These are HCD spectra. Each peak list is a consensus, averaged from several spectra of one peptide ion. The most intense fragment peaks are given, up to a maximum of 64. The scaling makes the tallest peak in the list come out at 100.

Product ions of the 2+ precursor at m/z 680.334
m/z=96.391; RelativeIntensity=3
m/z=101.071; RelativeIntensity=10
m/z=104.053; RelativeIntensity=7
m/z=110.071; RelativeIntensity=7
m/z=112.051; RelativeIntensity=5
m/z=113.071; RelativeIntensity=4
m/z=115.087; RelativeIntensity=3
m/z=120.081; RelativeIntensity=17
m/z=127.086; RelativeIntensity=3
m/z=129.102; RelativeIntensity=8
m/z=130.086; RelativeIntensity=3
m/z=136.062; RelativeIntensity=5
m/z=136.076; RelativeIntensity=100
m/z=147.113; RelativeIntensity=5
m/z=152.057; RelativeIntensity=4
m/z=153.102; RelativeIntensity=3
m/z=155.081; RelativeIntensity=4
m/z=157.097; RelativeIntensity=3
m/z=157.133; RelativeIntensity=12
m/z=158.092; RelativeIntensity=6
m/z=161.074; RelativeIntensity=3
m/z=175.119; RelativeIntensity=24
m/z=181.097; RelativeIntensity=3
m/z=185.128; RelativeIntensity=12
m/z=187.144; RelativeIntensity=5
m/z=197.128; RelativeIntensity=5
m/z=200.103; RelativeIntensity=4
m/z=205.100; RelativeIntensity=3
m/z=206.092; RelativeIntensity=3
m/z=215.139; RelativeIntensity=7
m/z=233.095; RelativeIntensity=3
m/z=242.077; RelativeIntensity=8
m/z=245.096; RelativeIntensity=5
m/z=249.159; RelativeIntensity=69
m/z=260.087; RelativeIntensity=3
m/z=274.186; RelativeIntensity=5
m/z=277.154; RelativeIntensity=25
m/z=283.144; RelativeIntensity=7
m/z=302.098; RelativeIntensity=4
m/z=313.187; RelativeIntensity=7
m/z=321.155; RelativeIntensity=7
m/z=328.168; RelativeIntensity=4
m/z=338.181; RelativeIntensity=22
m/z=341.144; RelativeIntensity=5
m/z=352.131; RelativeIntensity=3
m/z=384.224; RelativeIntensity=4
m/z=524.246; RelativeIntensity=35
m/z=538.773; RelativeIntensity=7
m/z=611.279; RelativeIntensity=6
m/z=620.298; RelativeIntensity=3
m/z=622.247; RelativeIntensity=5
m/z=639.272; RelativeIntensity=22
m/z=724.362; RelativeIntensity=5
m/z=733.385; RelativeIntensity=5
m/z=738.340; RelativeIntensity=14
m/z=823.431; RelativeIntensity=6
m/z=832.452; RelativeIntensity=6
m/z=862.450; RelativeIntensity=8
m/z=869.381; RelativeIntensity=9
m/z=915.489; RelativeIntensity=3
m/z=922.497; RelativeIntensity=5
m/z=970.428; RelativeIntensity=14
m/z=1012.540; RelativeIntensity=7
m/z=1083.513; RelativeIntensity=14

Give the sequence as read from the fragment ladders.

The precursor at m/z 680.334, charge 2+, has a neutral mass of 1358.653 Da.

Starting from water plus a proton (19.018), the y series reads from the C-terminus:
y1 175.119: +156.101 = R
y2 338.181: +163.062 = Y
y(n) 524.246: +186.065 = tentatively W, or A + D, or E + G, order unknown
y(n) 639.272: +115.026 = a mass that would fit D
y(n) 738.340: +99.068 = V
y(n) 869.381: +131.041 = M
y(n) 970.428: +101.047 = T
y(n) 1083.513: +113.085 = L/I
Difference between MH+ and the last y ion: 276.15 = tentatively L/I + Y, order unknown

That gives [276.15 Da]LTMV[115.026 Da][186.065 Da]YR; these steps do not settle the rest. Each L may be isoleucine.

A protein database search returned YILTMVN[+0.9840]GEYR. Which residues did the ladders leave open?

276.15: YI, 276.147 by calculation
115.026: N[+0.9840], 115.027 by calculation
186.065: GE, 186.064 by calculation
The whole peptide comes to 1358.654 Da, against 1358.653 measured.

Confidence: high
Matched peaks:
ion	m/z
y1	175.119
y2	338.181
y4	524.246
y5	639.272
y6	738.340
y7	869.381
y8	970.428
y9	1083.513
b2	277.154
y1-NH3	158.092
y2-NH3	321.155
y5-NH3	622.247
a2	249.159
int. LT-CO	187.144
int. LT-H2O	197.128
int. TM-CO	205.100
int. LT	215.139
int. TM	233.095
int. N[+0.9840]GE	302.098
imm(M)	104.053
imm(Y)	136.076